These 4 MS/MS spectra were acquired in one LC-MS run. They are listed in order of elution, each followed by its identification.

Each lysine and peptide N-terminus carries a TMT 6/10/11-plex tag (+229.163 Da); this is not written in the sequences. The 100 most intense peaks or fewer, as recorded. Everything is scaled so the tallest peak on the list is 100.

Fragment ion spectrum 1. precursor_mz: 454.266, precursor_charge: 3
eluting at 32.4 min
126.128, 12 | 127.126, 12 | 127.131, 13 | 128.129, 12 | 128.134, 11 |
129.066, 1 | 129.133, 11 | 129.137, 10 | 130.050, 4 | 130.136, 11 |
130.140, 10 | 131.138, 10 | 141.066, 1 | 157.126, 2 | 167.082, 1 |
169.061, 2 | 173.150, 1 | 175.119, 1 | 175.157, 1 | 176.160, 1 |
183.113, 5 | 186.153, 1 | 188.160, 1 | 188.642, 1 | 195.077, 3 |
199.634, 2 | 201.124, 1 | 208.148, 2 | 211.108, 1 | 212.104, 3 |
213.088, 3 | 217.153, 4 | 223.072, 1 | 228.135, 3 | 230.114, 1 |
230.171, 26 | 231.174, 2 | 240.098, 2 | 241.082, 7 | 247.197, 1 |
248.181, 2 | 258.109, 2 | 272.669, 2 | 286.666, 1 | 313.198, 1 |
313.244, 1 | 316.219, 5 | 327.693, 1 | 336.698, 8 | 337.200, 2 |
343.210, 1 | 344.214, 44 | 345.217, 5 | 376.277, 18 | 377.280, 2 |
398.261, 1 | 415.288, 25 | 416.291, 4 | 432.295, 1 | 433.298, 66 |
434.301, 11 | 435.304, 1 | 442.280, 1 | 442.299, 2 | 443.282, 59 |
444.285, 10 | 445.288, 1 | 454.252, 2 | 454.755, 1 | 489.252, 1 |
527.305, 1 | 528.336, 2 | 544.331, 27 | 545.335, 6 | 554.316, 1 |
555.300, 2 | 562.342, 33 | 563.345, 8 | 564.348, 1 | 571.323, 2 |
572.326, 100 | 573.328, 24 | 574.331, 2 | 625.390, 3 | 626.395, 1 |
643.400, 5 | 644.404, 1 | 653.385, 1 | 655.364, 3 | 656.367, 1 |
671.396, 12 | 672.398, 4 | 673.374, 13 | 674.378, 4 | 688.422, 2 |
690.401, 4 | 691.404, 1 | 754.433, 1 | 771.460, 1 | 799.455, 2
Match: NVEVQEGK [99%]
Stretches of unproven order: none
Peak assignments: 126.13 is reporter; 127.13 is reporter; 127.13 is reporter; 128.13 is reporter; 128.13 is reporter; 129.13 is reporter; 129.14 is reporter; 130.14 is reporter; 130.14 is reporter; 131.14 is reporter; 188.64 is y1 2+; 217.15 is y2 2+; 228.14 is internal VQ; 230.11 is internal QE-CO; 230.17 is tag ion; 231.17 is tag ion isotope; 240.10 is internal QE-H2O; 258.11 is internal QE; 272.67 is y3-H2O 2+; 316.22 is a1; 336.70 is y4-H2O 2+; 337.20 is y4-H2O 2+ isotope; 344.21 is b1; 345.22 is b1 isotope; 376.28 is y1; 377.28 is y1 isotope; 415.29 is a2; 416.29 is a2 isotope; 433.30 is y2; 434.30 is y2 isotope; 435.30 is y2 2nd isotope; 443.28 is b2; 444.29 is b2 isotope; 445.29 is b2 2nd isotope; 544.33 is a3; 545.34 is a3 isotope; 554.32 is b3-H2O; 555.30 is b3-NH3; 562.34 is y3; 563.35 is y3 isotope; 564.35 is y3 2nd isotope; 572.33 is b3; 573.33 is b3 isotope; 574.33 is b3 2nd isotope; 643.40 is a4; 644.40 is a4 isotope; 653.39 is b4-H2O; 671.40 is b4; 672.40 is b4 isotope; 673.37 is y4-NH3; 674.38 is y4-NH3 isotope; 690.40 is y4; 691.40 is y4 isotope; 771.46 is y5-H2O; 799.46 is b5

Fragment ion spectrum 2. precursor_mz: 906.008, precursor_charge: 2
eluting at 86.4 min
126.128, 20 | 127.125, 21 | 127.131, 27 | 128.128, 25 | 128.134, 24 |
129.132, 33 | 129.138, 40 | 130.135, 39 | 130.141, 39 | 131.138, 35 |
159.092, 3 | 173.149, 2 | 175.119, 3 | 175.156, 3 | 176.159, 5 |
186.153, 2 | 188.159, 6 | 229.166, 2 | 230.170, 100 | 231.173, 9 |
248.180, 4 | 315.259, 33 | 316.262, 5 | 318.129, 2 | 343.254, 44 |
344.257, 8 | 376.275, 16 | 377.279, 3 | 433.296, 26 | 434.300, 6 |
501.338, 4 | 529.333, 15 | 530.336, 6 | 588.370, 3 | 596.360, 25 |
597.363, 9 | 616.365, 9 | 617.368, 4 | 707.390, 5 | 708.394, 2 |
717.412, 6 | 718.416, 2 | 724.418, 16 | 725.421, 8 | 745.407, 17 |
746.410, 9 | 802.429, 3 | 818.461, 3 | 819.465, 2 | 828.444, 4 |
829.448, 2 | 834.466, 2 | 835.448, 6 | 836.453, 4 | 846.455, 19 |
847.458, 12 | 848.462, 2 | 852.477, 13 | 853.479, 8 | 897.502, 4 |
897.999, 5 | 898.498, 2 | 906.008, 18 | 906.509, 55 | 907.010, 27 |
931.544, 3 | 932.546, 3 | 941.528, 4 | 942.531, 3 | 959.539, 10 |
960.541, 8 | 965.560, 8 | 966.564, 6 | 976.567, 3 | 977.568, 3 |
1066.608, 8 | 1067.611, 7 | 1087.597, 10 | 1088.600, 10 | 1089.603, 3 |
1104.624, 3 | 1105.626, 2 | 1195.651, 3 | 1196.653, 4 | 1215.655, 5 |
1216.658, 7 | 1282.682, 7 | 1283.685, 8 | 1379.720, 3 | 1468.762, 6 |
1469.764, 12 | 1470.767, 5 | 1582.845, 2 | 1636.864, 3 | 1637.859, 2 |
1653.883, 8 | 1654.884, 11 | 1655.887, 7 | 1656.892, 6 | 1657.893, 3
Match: IWSETLQQYGK [99%]
Stretches of unproven order: none
Peak assignments: 126.13 is reporter; 127.13 is reporter; 127.13 is reporter; 128.13 is reporter; 128.13 is reporter; 129.13 is reporter; 129.14 is reporter; 130.14 is reporter; 130.14 is reporter; 131.14 is reporter; 159.09 is imm W; 230.17 is tag ion; 231.17 is tag ion isotope; 315.26 is a1; 316.26 is a1 isotope; 318.13 is internal SET; 343.25 is b1; 344.26 is b1 isotope; 376.28 is y1; 377.28 is y1 isotope; 433.30 is y2; 434.30 is y2 isotope; 501.34 is a2; 529.33 is b2; 530.34 is b2 isotope; 588.37 is a3; 596.36 is y3; 597.36 is y3 isotope; 616.37 is b3; 617.37 is b3 isotope; 707.39 is y4-NH3; 708.39 is y4-NH3 isotope; 717.41 is a4; 718.42 is a4 isotope; 724.42 is y4; 725.42 is y4 isotope; 745.41 is b4; 746.41 is b4 isotope; 818.46 is a5; 819.47 is a5 isotope; 828.44 is b5-H2O; 829.45 is b5-H2O isotope; 835.45 is y5-NH3; 836.45 is y5-NH3 isotope; 846.46 is b5; 847.46 is b5 isotope; 848.46 is b5 2nd isotope; 852.48 is y5; 853.48 is y5 isotope; 897.50 is p-NH3 2+; 898.00 is p-NH3 2+ isotope; 898.50 is p-NH3 2+ 2nd isotope; 906.01 is p 2+; 931.54 is a6; 932.55 is a6 isotope; 941.53 is b6-H2O; 942.53 is b6-H2O isotope; 959.54 is b6; 960.54 is b6 isotope; 965.56 is y6; 966.56 is y6 isotope; 1066.61 is y7; 1067.61 is y7 isotope; 1087.60 is b7; 1088.60 is b7 isotope; 1089.60 is b7 2nd isotope; 1195.65 is y8; 1196.65 is y8 isotope; 1215.66 is b8; 1216.66 is b8 isotope; 1282.68 is y9; 1283.69 is y9 isotope; 1468.76 is y10

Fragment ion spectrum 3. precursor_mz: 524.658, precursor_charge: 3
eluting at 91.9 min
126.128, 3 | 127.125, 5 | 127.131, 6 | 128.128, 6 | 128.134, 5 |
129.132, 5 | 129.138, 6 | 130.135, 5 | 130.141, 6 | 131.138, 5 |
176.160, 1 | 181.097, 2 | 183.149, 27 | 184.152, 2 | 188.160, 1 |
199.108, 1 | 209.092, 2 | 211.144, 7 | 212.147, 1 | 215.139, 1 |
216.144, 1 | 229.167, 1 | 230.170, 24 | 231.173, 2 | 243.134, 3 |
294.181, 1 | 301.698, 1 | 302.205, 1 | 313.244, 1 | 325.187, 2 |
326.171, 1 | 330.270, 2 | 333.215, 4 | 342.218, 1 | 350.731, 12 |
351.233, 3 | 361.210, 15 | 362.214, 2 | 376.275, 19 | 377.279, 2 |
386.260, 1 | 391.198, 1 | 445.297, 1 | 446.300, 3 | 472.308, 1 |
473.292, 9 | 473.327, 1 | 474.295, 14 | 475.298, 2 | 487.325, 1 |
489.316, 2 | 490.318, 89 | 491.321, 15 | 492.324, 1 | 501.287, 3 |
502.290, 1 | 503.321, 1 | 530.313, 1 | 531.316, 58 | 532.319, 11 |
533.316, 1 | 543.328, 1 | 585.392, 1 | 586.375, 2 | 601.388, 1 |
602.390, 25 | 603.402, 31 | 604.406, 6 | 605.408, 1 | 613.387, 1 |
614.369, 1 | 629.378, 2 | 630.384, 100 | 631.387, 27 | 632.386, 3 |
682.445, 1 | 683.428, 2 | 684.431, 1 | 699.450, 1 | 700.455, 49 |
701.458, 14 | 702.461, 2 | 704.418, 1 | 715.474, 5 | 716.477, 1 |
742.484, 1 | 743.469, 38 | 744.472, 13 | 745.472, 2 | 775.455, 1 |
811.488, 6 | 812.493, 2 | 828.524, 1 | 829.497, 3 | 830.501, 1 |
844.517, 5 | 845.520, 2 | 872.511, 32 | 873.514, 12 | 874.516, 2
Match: MIGVIEPINK [99%]
Stretches of unproven order: none
Peak assignments: 126.13 is reporter; 127.13 is reporter; 127.13 is reporter; 128.13 is reporter; 128.13 is reporter; 129.13 is reporter; 129.14 is reporter; 130.14 is reporter; 130.14 is reporter; 131.14 is reporter; 183.15 is internal PI-CO; 184.15 is internal PI-CO isotope; 211.14 is internal PI; 212.15 is internal PI isotope; 215.14 is internal IE-CO; 230.17 is tag ion; 231.17 is tag ion isotope; 243.13 is internal IE; 302.21 is y3 2+; 325.19 is internal PIN; 333.22 is a1; 342.22 is y4-NH3 2+; 350.73 is y4 2+; 351.23 is y4 2+ isotope; 361.21 is b1; 362.21 is b1 isotope; 376.28 is y1; 377.28 is y1 isotope; 446.30 is a2; 472.31 is y2-H2O; 473.29 is y2-NH3; 474.30 is b2; 475.30 is b2 isotope; 490.32 is y2; 491.32 is y2 isotope; 492.32 is y2 2nd isotope; 503.32 is a3; 531.32 is b3; 532.32 is b3 isotope; 585.39 is y3-H2O; 586.38 is y3-NH3; 602.39 is a4; 603.40 is y3; 604.41 is y3 isotope; 605.41 is y3 2nd isotope; 630.38 is b4; 631.39 is b4 isotope; 632.39 is b4 2nd isotope; 682.45 is y4-H2O; 683.43 is y4-NH3; 684.43 is y4-NH3 isotope; 700.46 is y4; 701.46 is y4 isotope; 702.46 is y4 2nd isotope; 715.47 is a5; 716.48 is a5 isotope; 743.47 is b5; 744.47 is b5 isotope; 745.47 is b5 2nd isotope; 811.49 is y5-H2O; 812.49 is y5-H2O isotope; 829.50 is y5; 830.50 is y5 isotope; 844.52 is a6; 845.52 is a6 isotope; 872.51 is b6; 873.51 is b6 isotope; 874.52 is b6 2nd isotope

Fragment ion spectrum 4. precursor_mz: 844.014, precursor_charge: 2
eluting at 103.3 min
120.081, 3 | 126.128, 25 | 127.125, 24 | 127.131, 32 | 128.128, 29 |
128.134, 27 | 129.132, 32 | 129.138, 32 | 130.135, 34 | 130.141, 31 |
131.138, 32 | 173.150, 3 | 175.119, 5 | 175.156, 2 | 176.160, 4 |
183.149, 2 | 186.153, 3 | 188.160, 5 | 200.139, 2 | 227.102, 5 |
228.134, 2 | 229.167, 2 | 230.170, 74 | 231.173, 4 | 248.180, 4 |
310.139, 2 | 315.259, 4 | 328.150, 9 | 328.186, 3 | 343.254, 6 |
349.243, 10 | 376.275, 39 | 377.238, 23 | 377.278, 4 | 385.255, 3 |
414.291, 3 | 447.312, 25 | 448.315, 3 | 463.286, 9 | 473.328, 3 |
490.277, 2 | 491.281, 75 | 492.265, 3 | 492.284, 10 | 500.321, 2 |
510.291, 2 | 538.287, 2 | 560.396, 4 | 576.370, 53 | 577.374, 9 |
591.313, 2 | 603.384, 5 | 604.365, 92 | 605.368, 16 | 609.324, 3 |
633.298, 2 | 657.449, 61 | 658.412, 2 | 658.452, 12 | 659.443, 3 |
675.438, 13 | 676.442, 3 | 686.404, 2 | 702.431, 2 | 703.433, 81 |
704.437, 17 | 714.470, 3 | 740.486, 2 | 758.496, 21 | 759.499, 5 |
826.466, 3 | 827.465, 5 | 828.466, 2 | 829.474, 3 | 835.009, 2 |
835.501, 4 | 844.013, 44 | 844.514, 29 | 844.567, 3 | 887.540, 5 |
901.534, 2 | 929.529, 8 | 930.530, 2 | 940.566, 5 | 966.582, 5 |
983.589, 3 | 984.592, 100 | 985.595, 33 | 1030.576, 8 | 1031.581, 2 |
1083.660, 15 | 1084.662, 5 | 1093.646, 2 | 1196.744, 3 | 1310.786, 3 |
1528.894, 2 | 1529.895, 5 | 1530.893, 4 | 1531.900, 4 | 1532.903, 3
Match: FNIVPETPLAK [99%]
Stretches of unproven order: none
Peak assignments: 120.08 is imm F; 126.13 is reporter; 127.13 is reporter; 127.13 is reporter; 128.13 is reporter; 128.13 is reporter; 129.13 is reporter; 129.14 is reporter; 130.14 is reporter; 130.14 is reporter; 131.14 is reporter; 200.14 is internal NI-CO; 227.10 is internal PE; 228.13 is internal NI; 230.17 is tag ion; 231.17 is tag ion isotope; 310.14 is internal PET-H2O; 328.15 is internal PET; 349.24 is a1; 376.28 is y1; 377.24 is b1; 377.28 is y1 isotope; 447.31 is y2; 448.32 is y2 isotope; 463.29 is a2; 491.28 is b2; 492.28 is b2 isotope; 538.29 is internal PETPL; 560.40 is y3; 576.37 is a3; 577.37 is a3 isotope; 604.37 is b3; 605.37 is b3 isotope; 609.32 is internal PETPLA; 657.45 is y4; 658.45 is y4 isotope; 675.44 is a4; 676.44 is a4 isotope; 686.40 is b4-NH3; 703.43 is b4; 704.44 is b4 isotope; 740.49 is y5-H2O; 758.50 is y5; 759.50 is y5 isotope; 835.01 is p-H2O 2+; 835.50 is p-NH3 2+; 844.01 is p 2+; 844.51 is p 2+ isotope; 887.54 is y6; 901.53 is a6; 929.53 is b6; 930.53 is b6 isotope; 966.58 is y7-H2O; 984.59 is y7; 985.60 is y7 isotope; 1030.58 is b7; 1031.58 is b7 isotope; 1083.66 is y8; 1084.66 is y8 isotope; 1196.74 is y9; 1310.79 is y10

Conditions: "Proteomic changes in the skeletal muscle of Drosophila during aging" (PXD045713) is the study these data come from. Origin (species): Drosophila melanogaster. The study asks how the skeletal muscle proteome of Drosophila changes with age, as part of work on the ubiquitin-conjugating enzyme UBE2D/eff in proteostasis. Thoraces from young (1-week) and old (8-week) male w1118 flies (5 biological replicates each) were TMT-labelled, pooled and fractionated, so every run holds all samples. Conditions of this sample: run type: fraction series; strain: w1118; material: thorax (skeletal muscle), male; mixed conditions: age 1 week and 8 weeks; fraction: 6. Protein cleavage by trypsin. Instrument = Orbitrap Fusion; fragmentation = HCD.